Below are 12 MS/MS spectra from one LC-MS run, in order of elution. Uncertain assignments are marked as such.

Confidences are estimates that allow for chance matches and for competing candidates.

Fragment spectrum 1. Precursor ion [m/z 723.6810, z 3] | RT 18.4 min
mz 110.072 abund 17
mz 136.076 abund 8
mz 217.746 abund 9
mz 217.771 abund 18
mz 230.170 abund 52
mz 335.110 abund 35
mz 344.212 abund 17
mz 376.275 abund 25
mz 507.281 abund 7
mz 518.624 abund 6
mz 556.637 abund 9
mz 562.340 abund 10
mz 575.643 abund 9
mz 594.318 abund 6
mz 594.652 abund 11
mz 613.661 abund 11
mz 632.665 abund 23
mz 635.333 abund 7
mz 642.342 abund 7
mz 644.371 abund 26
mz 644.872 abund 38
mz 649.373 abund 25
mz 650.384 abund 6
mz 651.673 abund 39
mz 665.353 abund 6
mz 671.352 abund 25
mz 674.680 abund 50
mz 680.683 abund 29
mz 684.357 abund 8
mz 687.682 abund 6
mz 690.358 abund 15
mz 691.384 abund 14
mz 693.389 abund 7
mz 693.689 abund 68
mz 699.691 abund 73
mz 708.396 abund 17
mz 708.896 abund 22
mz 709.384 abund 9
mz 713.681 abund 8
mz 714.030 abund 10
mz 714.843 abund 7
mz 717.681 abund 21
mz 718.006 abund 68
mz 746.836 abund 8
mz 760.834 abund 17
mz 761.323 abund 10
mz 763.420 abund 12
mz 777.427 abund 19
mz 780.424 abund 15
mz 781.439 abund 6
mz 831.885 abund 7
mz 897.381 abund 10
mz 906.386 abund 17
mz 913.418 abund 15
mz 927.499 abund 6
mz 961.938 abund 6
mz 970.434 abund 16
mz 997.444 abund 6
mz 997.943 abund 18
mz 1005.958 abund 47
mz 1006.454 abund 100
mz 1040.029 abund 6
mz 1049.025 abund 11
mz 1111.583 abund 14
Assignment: [+229.1629]-NYQQNYQNSESGEK[+229.1629] + a sodium ion in place of a proton (+21.982 Da) (site open) [0.40]
Marked peaks:
718.006: precursor-NH3+++
230.170: tag ion
376.275: y1
649.373: y4
717.681: precursor-H2O+++
344.212: b1
913.418: y13++
562.340: y3
136.076: imm. Y
507.281: b2
831.885: y12++
635.333: b3

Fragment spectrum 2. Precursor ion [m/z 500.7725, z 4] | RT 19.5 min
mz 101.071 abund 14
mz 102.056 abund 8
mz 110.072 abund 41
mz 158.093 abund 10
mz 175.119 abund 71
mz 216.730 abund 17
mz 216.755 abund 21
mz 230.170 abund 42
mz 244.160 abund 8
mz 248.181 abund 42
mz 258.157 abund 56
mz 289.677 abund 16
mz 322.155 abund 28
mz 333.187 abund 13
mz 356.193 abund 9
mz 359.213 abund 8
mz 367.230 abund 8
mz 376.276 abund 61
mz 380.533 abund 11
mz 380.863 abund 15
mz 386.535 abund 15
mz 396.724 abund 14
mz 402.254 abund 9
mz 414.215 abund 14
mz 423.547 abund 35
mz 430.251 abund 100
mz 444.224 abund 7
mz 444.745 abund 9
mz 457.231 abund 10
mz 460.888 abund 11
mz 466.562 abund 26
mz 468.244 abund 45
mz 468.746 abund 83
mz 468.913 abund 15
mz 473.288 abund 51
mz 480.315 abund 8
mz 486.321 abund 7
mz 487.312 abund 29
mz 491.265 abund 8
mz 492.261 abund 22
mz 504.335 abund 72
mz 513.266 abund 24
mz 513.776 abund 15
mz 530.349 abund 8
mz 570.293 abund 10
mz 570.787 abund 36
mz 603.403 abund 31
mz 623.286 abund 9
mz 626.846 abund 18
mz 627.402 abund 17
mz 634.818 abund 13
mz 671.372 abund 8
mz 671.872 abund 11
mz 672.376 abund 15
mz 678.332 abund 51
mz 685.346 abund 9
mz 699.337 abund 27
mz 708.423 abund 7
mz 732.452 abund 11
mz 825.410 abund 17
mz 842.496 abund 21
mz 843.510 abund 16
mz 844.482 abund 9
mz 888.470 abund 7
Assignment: [+229.1629]-RMEELHN[+0.9840]QEVQK[+229.1629] [0.95]
Marked peaks:
504.335: y2
376.276: y1
230.170: tag ion
110.072: imm. H
570.787: b7++
423.547: b8+++
603.403: y3
487.312: y2-NH3
699.337: b9++
466.562: b9+++
842.496: y5-H2O
380.863: b7+++
101.071: imm. Q
634.818: b8++
732.452: y4
444.745: b5++
244.160: y2-NH3++
102.056: imm. E
486.321: y2-H2O

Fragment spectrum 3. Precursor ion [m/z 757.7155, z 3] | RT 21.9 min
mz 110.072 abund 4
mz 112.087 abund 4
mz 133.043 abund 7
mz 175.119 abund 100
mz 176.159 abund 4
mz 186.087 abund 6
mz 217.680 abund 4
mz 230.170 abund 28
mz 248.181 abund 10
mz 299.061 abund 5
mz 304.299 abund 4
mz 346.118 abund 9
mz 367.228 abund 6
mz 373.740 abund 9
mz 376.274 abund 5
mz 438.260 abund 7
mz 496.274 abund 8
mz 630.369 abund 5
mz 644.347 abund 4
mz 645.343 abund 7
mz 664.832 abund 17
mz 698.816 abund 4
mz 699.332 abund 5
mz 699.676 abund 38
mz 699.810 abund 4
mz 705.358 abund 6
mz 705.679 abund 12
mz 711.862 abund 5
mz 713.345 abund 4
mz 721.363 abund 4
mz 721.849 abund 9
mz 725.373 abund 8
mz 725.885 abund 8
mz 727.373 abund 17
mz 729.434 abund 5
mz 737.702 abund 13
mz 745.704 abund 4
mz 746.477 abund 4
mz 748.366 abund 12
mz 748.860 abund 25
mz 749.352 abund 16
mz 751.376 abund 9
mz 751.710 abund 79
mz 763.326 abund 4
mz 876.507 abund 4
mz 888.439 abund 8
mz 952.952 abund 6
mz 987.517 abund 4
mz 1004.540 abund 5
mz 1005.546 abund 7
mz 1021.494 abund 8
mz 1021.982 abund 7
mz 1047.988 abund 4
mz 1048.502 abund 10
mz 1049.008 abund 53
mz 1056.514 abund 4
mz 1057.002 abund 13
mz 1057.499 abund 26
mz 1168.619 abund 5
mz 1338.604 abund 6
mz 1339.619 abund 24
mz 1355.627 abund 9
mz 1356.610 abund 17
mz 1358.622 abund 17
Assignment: no peptide assigned

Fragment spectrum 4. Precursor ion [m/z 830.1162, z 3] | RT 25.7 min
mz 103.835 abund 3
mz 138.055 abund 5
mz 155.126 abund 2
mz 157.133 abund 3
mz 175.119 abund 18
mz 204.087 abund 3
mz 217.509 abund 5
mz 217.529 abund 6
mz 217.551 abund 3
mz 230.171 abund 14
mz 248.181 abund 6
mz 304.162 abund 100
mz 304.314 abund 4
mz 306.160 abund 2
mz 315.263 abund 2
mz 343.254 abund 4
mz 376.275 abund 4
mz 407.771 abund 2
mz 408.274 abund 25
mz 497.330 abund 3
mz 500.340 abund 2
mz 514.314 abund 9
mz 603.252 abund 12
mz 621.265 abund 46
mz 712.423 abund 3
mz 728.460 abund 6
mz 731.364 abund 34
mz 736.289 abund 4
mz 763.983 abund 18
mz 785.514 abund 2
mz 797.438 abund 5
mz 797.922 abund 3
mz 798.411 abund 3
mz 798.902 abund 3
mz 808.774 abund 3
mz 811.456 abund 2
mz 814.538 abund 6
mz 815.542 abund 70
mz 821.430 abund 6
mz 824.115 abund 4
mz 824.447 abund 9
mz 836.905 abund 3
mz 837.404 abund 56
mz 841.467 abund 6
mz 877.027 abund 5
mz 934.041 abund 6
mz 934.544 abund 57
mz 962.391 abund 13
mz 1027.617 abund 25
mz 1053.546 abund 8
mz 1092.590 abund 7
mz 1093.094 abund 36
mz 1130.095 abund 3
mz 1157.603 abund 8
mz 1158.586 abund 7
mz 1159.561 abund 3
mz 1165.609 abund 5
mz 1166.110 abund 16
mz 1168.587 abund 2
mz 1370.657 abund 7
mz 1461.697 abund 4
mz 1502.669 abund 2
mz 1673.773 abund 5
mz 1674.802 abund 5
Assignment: [+229.1629]-IK[+229.1629]DPDAAK[+229.1629]PEDW[+15.9949]DER [0.75]
Marked peaks:
304.162: y2
815.542: b3
934.544: b11++
837.404: y12++
621.265: y4
1093.094: b13++
731.364: y10++
408.274: b3++
1027.617: b5
175.119: y1
763.983: b8++
230.171: tag ion
962.391: y7
603.252: y4-H2O
824.447: precursor-NH3+++
514.314: b5++
1157.603: b14++
877.027: b10++
343.254: b1
736.289: y5
824.115: precursor-H2O+++
712.423: internal PDAAK[+229.1629]
315.263: a1
500.340: internal AAK[+229.1629]

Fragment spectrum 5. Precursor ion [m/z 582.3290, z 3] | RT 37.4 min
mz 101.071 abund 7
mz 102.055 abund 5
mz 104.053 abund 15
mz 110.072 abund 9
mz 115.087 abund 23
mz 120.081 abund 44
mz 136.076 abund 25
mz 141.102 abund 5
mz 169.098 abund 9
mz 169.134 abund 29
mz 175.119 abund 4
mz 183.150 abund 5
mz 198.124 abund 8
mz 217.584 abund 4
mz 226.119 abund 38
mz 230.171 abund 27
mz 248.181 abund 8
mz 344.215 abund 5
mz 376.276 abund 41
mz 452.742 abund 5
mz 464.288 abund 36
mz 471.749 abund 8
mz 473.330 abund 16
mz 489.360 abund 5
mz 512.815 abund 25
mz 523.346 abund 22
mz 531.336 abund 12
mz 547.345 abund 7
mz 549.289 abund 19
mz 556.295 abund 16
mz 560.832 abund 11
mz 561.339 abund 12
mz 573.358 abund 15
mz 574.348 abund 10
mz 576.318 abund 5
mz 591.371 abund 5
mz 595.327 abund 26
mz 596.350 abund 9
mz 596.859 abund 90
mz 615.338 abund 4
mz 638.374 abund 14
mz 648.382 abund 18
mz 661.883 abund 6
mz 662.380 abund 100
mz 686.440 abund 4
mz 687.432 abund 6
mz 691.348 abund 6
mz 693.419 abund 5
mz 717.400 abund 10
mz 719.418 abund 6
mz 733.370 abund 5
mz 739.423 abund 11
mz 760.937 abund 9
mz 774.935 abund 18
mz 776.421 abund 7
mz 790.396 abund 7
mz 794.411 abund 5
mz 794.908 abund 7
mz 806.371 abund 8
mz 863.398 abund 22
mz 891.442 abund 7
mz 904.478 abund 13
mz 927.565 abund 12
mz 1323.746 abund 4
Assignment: [+229.1629]-DGFPSGTPALNT[-18.0106]K[+229.1629] [0.35]
Marked peaks:
120.081: imm. F
376.276: y1
230.171: tag ion
549.289: b3
573.358: y3
891.442: b7
790.396: b6
576.318: precursor-H2O+++
733.370: b5
686.440: y4

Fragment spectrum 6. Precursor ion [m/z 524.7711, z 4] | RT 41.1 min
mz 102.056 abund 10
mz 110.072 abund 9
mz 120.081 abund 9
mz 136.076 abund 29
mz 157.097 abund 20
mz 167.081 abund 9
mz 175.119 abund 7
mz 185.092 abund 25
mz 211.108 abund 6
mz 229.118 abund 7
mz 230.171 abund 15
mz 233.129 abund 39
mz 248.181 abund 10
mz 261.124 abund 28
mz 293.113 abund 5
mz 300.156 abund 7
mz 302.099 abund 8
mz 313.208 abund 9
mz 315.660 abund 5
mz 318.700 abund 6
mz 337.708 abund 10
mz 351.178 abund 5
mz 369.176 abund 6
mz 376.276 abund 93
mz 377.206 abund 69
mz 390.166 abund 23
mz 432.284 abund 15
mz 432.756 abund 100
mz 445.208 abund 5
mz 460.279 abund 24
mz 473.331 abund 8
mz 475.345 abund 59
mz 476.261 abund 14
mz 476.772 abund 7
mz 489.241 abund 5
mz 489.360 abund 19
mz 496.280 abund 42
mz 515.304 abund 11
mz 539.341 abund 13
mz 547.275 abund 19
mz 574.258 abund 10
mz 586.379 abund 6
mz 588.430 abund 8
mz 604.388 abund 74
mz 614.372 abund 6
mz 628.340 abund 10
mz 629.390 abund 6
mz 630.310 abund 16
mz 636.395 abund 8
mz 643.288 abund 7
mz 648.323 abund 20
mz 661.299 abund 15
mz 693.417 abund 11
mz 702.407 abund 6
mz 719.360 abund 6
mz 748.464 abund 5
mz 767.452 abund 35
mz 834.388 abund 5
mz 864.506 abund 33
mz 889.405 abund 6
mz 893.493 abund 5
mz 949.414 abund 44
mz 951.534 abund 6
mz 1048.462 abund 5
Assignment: [+229.1629]-MDATAN[+0.9840]DVPSPYEVK[+229.1629] [0.99]
Marked peaks:
432.756: y5++
376.276: y1
604.388: y3
475.345: y2
949.414: b7
233.129: internal PY-CO
767.452: y4
864.506: y5
136.076: imm. Y
261.124: internal PY
185.092: internal PS
390.166: internal PYE
157.097: internal PS-CO
648.323: b4
547.275: b3
630.310: b4-H2O
230.171: tag ion
102.056: imm. E
167.081: internal PS-H2O
302.099: internal AN[+0.9840]D
229.118: internal EV
719.360: b5
586.379: y3-H2O
211.108: internal EV-H2O
951.534: y6
293.113: internal YE
834.388: b6
445.208: internal PSPY

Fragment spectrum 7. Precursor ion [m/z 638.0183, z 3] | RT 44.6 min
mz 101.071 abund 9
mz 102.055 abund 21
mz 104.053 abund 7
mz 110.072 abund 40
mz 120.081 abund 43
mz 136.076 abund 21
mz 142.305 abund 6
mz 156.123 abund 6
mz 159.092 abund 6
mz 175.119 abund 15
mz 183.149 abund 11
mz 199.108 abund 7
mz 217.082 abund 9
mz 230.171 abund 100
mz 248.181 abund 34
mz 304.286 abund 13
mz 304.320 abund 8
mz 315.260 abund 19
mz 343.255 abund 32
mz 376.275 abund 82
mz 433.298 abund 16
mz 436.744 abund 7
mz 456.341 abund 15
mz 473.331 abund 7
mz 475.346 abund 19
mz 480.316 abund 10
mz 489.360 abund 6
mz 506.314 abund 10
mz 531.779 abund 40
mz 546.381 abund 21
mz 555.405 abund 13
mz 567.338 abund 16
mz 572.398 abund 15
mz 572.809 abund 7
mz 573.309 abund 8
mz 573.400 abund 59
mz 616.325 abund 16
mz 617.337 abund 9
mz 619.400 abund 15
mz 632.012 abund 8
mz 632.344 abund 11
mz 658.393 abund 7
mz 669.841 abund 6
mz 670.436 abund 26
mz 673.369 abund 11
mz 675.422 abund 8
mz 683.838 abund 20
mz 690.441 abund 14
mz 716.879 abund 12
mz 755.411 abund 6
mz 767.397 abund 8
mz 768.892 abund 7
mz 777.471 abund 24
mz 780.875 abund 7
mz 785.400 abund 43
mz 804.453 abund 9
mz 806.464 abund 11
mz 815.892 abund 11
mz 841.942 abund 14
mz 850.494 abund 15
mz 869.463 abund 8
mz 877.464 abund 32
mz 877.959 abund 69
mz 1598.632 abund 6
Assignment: [+229.1629]-IHQIEYAMEAVK[+229.1629] and a sodium ion in place of a proton (+21.982 Da), position not fixed by the fragments [0.90]
Marked peaks:
230.171: tag ion
376.275: y1
785.400: y11++
110.072: imm. H
343.255: b1
136.076: imm. Y
102.055: imm. E
546.381: y3
683.838: b9++
315.260: a1
475.346: y2
716.879: y10++
632.344: precursor-NH3+++
806.464: y5
480.316: b2
101.071: imm. Q
675.422: y4
632.012: precursor-H2O+++
104.053: imm. M
768.892: b11++
658.393: y4-NH3
436.744: b5++

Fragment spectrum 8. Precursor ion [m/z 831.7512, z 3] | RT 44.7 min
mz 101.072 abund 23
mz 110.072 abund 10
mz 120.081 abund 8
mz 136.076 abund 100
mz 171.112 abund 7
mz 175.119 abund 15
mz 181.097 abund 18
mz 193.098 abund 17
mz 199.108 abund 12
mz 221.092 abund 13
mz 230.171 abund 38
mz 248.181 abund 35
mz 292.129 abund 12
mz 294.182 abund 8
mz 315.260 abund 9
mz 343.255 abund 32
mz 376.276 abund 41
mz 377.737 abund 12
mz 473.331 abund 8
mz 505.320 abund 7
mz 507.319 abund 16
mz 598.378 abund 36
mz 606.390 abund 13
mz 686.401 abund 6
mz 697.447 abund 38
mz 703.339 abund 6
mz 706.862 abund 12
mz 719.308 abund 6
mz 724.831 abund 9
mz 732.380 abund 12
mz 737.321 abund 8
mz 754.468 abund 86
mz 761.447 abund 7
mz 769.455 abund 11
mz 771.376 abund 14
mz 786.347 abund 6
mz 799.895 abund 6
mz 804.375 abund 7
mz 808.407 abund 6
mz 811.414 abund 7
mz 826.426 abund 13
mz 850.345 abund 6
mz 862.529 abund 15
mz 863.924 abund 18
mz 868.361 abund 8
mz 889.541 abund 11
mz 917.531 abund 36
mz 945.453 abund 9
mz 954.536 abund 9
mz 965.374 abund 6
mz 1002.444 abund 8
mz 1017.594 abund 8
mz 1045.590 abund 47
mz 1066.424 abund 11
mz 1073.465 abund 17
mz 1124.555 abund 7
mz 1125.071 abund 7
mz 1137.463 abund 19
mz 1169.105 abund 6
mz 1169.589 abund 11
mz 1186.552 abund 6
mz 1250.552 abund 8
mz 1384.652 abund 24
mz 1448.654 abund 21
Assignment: unassigned

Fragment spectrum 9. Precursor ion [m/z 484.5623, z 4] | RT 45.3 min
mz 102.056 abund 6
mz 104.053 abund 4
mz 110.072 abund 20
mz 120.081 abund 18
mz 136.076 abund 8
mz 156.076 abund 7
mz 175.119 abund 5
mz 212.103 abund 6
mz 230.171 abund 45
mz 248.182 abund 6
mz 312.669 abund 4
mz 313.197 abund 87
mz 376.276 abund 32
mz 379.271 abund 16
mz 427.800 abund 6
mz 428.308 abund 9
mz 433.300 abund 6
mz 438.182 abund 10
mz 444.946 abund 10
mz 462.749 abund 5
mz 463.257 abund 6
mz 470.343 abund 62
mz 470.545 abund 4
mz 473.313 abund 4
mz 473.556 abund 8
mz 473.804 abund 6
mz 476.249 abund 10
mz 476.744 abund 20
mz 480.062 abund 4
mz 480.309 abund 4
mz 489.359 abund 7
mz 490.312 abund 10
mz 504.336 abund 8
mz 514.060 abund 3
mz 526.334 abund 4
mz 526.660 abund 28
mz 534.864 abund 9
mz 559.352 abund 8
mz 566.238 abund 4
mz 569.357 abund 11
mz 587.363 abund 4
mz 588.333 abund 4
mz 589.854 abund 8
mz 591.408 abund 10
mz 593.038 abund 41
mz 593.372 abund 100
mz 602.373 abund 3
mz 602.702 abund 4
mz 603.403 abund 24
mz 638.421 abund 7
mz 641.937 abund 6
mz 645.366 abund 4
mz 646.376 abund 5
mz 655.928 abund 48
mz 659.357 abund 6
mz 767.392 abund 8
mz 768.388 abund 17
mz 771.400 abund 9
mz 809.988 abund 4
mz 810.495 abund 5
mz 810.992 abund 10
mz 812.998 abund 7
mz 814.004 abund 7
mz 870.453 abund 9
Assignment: [+229.1629]-GIK[+229.1629]PITLELGGK[+229.1629] + a sodium ion in place of a proton (+21.982 Da) (site open) [0.40]
Marked peaks:
230.171: tag ion
376.276: y1
603.403: y4
379.271: b3++
490.312: y3
591.408: b7++
534.864: b6++
589.854: y9++
433.300: y2
427.800: b4++
480.062: precursor-H2O++++
480.309: precursor-NH3++++

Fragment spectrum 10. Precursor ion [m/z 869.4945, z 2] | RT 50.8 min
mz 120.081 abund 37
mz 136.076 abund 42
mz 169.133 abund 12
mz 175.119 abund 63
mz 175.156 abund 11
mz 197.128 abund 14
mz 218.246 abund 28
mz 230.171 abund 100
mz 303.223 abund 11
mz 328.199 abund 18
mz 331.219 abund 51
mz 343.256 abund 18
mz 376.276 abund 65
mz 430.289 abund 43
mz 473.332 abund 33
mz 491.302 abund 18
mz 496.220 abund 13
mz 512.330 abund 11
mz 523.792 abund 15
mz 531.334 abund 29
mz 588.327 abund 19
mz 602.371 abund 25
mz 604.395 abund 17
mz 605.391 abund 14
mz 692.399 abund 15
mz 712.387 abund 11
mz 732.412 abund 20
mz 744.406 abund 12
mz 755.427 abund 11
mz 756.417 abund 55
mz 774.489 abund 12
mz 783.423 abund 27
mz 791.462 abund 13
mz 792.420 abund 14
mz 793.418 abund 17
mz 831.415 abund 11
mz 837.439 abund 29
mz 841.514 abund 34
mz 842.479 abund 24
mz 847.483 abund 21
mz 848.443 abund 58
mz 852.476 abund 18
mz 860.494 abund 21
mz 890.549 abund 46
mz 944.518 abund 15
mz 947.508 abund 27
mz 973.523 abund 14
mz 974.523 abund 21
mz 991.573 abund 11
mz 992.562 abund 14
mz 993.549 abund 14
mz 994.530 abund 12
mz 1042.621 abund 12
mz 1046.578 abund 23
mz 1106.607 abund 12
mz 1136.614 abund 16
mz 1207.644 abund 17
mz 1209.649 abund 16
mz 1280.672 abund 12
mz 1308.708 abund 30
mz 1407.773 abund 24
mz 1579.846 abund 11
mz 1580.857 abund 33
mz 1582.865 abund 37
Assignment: [+229.1629]-TVTAMDVVYALK[+42.0106]R [0.90]
Marked peaks:
230.171: tag ion
175.119: y1
848.443: b6
331.219: b1
890.549: y7
430.289: b2
136.076: imm. Y
1308.708: y11
531.334: b3
947.508: b7
602.371: b4
1407.773: y12
1046.578: b8
860.494: precursor-H2O++
328.199: y2-NH3
1207.644: y10
1209.649: b9
1136.614: y9
692.399: y5
1280.672: b10
303.223: a1

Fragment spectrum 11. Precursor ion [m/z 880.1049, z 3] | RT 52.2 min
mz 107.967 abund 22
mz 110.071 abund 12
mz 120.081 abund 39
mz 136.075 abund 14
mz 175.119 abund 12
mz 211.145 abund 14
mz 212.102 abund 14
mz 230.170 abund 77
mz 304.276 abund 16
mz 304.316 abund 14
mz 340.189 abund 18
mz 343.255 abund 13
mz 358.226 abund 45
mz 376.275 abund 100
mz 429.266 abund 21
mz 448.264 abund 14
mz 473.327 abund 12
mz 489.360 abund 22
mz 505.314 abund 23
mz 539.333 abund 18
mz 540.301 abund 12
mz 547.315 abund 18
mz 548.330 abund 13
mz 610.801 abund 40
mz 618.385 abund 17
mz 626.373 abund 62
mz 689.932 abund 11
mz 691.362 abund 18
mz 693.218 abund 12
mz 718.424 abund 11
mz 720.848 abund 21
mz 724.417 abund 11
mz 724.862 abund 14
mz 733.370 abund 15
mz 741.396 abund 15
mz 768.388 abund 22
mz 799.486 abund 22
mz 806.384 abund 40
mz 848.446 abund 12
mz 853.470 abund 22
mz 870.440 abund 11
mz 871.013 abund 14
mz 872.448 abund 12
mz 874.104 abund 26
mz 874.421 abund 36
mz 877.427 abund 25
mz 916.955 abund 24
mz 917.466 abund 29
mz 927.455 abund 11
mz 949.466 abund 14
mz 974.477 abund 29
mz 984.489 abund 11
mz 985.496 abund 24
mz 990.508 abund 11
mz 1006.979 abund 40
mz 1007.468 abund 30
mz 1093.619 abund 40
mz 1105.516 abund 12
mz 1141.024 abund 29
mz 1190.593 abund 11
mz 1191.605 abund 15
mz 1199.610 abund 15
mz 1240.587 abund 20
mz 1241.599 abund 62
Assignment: [+229.1629]-QAFDDAIAELDTLNEDSYK[+229.1629] and a sodium ion in place of a proton (+21.982 Da), position not fixed by the fragments [0.90]
Marked peaks:
376.275: y1
230.170: tag ion
626.373: y3
358.226: b1
806.384: b5
120.081: imm. F
874.421: precursor-NH3+++
974.477: y15++
1141.024: y18++
874.104: precursor-H2O+++
877.427: b6
916.955: y14++
429.266: b2
691.362: b4
539.333: y2
741.396: y4
1191.605: b9 isotope
724.862: y10++
136.075: imm. Y
548.330: a3
1105.516: y17++
872.448: y13-H2O++
990.508: b7
1190.593: b9
870.440: y5
984.489: y6

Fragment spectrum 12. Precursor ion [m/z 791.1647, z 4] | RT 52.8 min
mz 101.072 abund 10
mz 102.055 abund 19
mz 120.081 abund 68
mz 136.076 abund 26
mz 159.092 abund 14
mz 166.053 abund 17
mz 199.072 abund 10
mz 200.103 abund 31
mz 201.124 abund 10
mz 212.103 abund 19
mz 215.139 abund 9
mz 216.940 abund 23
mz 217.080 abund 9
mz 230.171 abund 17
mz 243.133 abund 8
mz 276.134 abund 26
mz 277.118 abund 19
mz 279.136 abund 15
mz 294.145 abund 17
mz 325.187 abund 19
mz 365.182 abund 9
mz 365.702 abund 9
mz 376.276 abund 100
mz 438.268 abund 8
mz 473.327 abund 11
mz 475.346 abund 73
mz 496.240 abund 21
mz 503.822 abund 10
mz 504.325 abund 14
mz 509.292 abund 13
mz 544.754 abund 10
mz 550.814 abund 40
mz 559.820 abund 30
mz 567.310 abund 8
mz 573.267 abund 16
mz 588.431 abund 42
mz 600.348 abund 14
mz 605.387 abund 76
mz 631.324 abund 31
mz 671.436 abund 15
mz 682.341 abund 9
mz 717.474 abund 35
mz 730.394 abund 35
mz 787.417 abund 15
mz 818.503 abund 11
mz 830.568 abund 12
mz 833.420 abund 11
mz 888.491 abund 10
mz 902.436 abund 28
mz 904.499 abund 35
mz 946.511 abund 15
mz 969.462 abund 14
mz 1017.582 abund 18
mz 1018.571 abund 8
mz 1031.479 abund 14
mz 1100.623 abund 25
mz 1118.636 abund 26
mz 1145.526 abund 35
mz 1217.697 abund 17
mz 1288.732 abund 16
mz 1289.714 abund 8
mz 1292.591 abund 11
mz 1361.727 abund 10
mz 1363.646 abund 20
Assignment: [+229.1629]-DATNVGDEGGFAPNILEN[+0.9840]SEALELVK[+229.1629] [0.65]; alternatively [+229.1629]-DATNVGDEGGFAPN[+0.9840]ILENSEALELVK[+229.1629] [0.15]
Marked peaks (best match):
376.276: y1
475.346: y2
120.081: imm. F
588.431: y3
550.814: y8-NH3++
1145.526: b10
730.394: b5
717.474: y4
631.324: b4
902.436: b7
276.134: internal GFA
1100.623: y8-NH3
1363.646: b12
212.103: internal PN
102.055: imm. E
325.187: internal PNI
230.171: tag ion
787.417: b6
1031.479: b8
830.568: y5
1292.591: b11
199.072: internal SE-H2O
1361.727: y10
215.139: internal LE-CO
217.080: internal SE
682.341: internal PNILEN[+0.9840]
243.133: internal LE
438.268: internal PNIL
567.310: internal PNILE

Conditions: The sample was obtained from Rattus norvegicus. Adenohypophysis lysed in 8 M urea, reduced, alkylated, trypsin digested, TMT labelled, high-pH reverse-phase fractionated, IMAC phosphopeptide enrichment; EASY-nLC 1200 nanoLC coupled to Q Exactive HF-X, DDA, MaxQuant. Conditions of this sample: material: adenohypophysis; multiplexed conditions: negative control and GnRH (gonadorelin) treated. The protein sample was treated with trypsin for digestion. Frag. method: HCD.